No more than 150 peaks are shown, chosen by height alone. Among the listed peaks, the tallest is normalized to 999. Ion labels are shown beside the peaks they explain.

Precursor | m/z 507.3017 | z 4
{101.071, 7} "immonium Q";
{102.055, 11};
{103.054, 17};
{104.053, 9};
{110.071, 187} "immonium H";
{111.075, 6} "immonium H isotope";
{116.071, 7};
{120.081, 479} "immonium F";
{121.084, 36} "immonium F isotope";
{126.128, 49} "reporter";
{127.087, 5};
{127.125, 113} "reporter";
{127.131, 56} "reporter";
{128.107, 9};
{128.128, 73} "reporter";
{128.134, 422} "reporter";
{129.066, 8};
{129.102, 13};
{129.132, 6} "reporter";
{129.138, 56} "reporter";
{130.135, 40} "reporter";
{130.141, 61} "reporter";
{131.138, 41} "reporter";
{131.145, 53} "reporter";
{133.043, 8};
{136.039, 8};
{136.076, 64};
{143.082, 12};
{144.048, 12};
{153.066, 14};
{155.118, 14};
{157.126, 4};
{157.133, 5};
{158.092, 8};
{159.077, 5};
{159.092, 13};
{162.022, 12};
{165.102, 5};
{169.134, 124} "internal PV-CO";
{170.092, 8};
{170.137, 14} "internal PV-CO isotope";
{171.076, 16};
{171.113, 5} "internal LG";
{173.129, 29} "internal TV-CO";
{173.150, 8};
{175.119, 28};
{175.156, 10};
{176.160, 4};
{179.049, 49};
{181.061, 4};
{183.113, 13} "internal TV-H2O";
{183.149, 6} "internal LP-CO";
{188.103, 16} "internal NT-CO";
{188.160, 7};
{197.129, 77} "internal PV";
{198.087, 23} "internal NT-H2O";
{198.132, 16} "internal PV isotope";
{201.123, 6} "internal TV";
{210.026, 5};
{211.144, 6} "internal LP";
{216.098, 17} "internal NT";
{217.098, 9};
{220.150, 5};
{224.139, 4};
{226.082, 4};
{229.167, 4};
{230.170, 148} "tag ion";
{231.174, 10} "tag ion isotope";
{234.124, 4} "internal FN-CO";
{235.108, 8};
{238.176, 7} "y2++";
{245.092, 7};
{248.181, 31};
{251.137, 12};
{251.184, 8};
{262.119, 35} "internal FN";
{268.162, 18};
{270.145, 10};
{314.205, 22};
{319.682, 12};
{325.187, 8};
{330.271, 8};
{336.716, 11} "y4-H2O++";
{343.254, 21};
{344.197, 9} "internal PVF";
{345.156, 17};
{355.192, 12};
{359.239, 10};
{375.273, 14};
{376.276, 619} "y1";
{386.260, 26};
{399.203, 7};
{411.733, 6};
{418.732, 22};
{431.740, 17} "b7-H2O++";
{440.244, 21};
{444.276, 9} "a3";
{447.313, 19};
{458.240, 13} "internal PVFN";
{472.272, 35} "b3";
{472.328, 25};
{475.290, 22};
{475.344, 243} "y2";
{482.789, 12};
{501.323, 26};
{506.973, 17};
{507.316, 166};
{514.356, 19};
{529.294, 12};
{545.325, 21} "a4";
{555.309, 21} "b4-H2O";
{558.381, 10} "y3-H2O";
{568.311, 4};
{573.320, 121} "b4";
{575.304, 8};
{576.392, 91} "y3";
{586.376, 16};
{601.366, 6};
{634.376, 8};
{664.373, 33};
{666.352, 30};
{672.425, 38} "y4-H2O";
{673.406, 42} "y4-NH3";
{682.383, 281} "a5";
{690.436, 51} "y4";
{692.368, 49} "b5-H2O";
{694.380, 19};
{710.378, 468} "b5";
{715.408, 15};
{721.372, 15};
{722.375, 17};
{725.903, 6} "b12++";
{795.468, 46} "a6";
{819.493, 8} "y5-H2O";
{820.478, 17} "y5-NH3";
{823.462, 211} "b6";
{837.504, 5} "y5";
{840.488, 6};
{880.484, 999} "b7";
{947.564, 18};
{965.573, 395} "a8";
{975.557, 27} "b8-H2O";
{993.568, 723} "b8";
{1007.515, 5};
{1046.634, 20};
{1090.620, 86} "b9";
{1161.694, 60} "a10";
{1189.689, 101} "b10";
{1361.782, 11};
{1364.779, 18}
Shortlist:
* [TMT6plex]-GGQTHLGLPVFNTVK[TMT6plex] (prob. 0.99)
PTMs: a TMT 6/10/11-plex tag on the N-terminus and a TMT 6/10/11-plex tag on K15 | Molecular formula: C87[13C]8H154N22[15N]2O24 | Calculated mass: 2025.1777 Da | Explained intensity: 85% | Bonds covered: 12 of 14 | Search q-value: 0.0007 | Precursor neutral mass: 2025.178 Da

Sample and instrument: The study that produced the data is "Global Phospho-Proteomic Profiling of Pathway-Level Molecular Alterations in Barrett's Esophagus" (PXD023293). The biological source of the sample is Homo sapiens. Experimental condition: material: esophageal biopsy; multiplexed: Barrett's esophagus, paired adjacent normal and non-Barrett's control biopsies. The peptides come from proteins digested with trypsin. Acquisition instrument: Q Exactive HF-X. Multiply charged fragments may be listed at their singly charged m/z, since the data were charge-deconvoluted.